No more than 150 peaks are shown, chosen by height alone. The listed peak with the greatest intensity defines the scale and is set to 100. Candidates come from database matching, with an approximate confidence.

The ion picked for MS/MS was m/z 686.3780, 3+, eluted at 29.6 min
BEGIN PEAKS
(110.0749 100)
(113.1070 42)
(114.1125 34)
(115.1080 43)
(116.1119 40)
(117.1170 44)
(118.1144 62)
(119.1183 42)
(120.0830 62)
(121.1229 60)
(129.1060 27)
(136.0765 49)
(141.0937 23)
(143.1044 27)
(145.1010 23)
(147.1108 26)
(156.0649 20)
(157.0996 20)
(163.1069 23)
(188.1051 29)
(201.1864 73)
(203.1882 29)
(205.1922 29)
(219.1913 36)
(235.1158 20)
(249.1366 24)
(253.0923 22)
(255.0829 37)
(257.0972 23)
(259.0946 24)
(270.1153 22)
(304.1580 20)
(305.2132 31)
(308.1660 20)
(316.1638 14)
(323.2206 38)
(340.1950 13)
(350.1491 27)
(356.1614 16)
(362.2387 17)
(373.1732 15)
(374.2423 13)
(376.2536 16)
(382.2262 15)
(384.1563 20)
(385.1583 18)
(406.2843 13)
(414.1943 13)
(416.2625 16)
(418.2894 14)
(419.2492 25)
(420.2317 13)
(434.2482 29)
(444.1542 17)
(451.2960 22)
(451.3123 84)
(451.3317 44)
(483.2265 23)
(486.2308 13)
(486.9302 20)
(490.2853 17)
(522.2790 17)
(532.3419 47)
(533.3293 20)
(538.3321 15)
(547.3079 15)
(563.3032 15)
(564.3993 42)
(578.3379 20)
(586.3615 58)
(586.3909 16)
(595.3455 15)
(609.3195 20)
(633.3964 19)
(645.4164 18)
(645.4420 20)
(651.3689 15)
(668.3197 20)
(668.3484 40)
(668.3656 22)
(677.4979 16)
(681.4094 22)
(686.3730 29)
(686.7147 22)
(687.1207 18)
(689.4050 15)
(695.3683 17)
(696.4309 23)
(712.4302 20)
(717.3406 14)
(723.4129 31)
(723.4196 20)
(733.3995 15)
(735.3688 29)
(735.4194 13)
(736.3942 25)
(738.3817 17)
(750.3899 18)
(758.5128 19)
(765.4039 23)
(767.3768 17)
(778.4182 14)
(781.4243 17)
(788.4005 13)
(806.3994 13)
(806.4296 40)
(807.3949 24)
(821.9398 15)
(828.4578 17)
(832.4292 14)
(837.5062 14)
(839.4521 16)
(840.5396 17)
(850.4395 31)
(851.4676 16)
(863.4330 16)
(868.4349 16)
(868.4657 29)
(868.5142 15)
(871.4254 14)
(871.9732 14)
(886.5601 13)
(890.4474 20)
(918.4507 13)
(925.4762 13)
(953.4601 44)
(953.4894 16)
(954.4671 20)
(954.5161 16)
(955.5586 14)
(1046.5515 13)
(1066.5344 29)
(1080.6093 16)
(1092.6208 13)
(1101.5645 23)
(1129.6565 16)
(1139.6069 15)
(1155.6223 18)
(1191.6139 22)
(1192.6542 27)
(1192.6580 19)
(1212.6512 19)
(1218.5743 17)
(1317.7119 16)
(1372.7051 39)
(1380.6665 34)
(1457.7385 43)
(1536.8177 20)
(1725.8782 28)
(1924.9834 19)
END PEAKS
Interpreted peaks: 451.3123 -> y1, 118.1144 -> reporter, 121.1229 -> reporter, 136.0765 -> imm Y, 117.1170 -> reporter, 115.1080 -> reporter, 113.1070 -> reporter, 119.1183 -> reporter, 564.3993 -> y2, 116.1119 -> reporter, 668.3484 -> b3, 114.1125 -> reporter, 1380.6665 -> b9, 305.2132 -> intact tag, 850.4395 -> b5-H2O, 868.4657 -> b5, 609.3195 -> b8(2+), 840.5396 -> y4, 738.3817 -> b10-H2O(2+), 781.4243 -> b4, 677.4979 -> y3, 595.3455 -> y7(2+), 955.5586 -> y5, 1092.6208 -> y6
Candidate sequences:
* [+304.2054]-TFDLSPHDYILK[+304.2054] [90%]
Modifications: an iTRAQ 8-plex tag on the N-terminus and an iTRAQ 8-plex tag on K12
Chemical formula: C82[13C]14H149N21[15N]2O26
Mass error: -16.2 ppm
Share of listed intensity explained: 23%
Backbone bonds with an ion: 9 of 11
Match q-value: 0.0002
Protein match: Aspartic proteinase (Ahy_B04g069480, A0A444ZCR5)
Location: 457-468
Observed mass: 2056.112 Da

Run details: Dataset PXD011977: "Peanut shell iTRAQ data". Derived from Arachis hypogaea. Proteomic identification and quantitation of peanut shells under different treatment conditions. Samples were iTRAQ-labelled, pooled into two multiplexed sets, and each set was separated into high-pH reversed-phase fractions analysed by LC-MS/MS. Sample conditions: run type: fraction series; material: shell; extract: high-pH reversed-phase peptide fraction; itraq channels: mixed treatment conditions. Protein cleavage by trypsin. Data acquired on TripleTOF 5600.